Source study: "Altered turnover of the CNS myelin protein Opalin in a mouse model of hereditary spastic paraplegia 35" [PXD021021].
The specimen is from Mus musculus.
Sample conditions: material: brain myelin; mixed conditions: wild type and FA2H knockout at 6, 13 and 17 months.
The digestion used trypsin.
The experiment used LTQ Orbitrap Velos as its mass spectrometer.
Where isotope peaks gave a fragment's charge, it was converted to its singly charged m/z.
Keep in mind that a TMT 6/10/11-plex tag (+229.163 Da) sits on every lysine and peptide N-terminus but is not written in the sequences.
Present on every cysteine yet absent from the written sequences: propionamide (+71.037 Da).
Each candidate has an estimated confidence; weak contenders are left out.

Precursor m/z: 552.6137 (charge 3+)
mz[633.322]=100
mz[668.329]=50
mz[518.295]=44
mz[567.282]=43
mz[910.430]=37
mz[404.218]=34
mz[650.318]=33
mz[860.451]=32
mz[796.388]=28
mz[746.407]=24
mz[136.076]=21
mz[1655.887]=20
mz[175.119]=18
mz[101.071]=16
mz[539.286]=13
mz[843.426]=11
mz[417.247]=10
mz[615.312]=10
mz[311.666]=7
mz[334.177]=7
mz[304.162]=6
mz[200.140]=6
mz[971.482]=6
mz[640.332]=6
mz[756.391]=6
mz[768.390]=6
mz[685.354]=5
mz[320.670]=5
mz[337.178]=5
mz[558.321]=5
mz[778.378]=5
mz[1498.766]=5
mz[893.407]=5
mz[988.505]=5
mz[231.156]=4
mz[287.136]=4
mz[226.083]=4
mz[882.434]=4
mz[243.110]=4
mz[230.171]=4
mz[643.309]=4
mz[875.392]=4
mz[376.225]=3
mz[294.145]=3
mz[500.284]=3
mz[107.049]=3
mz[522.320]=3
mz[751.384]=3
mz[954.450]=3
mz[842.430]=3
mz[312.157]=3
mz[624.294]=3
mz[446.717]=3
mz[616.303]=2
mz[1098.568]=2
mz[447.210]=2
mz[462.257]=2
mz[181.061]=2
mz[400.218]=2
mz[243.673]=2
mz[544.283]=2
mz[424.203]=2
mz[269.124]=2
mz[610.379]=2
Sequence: CYTQNIDTLER
Match confidence: confident, 99%
Other possibilities: none
Formula: C67[13C]4H115N18[15N]O24S; Theoretical neutral mass: 1654.8188 Da; Share of listed intensity explained: 81%; Bonds covered: 10 of 10; Protein: NAD-dependent protein deacetylase sirtuin-2 (Sirt2, Q8VDQ8); Residues: 164-174; Taxon: Mus musculus; Neutral mass: 1654.819 Da; Order not shown by the fragments: none
Peak annotations:
mz[633.322]=100 (y5)
mz[668.329]=50 (b3)
mz[518.295]=44 (y4)
mz[567.282]=43 (b2)
mz[910.430]=37 (b5)
mz[404.218]=34 (b1)
mz[650.318]=33 (b3-H2O)
mz[860.451]=32 (y7)
mz[796.388]=28 (b4)
mz[746.407]=24 (y6)
mz[136.076]=21 (immonium Y)
mz[1655.887]=20 (?)
mz[175.119]=18 (y1)
mz[101.071]=16 (immonium Q)
mz[539.286]=13 (a2)
mz[843.426]=11 (y7-NH3)
mz[417.247]=10 (y3)
mz[615.312]=10 (y5-H2O)
mz[311.666]=7 (?)
mz[334.177]=7 (?)
mz[304.162]=6 (y2)
mz[200.140]=6 (?)
mz[971.482]=6 (y8-NH3)
mz[640.332]=6 (a3)
mz[756.391]=6 (?)
mz[768.390]=6 (a4)
mz[685.354]=5 (?)
mz[320.670]=5 (?)
mz[337.178]=5 (?)
mz[558.321]=5 (?)
mz[778.378]=5 (b4-H2O)
mz[1498.766]=5 (?)
mz[893.407]=5 (b5-NH3)
mz[988.505]=5 (y8)
mz[231.156]=4 (?)
mz[287.136]=4 (y2-NH3)
mz[226.083]=4 (?)
mz[882.434]=4 (a5)
mz[243.110]=4 (QN internal)
mz[230.171]=4 (whole tag)
mz[643.309]=4 (?)
mz[875.392]=4 (?)
mz[376.225]=3 (a1)
mz[294.145]=3 (?)
mz[500.284]=3 (y4-H2O)
mz[107.049]=3 (?)
mz[522.320]=3 (?)
mz[751.384]=3 (?)
mz[954.450]=3 (?)
mz[842.430]=3 (?)
mz[312.157]=3 (?)
mz[624.294]=3 (?)
mz[446.717]=3 (?)
mz[616.303]=2 (?)
mz[1098.568]=2 (?)
mz[447.210]=2 (?)
mz[462.257]=2 (?)
mz[181.061]=2 (?)
mz[400.218]=2 (y3-NH3)
mz[243.673]=2 (?)
mz[544.283]=2 (?)
mz[424.203]=2 (?)
mz[269.124]=2 (?)
mz[610.379]=2 (?)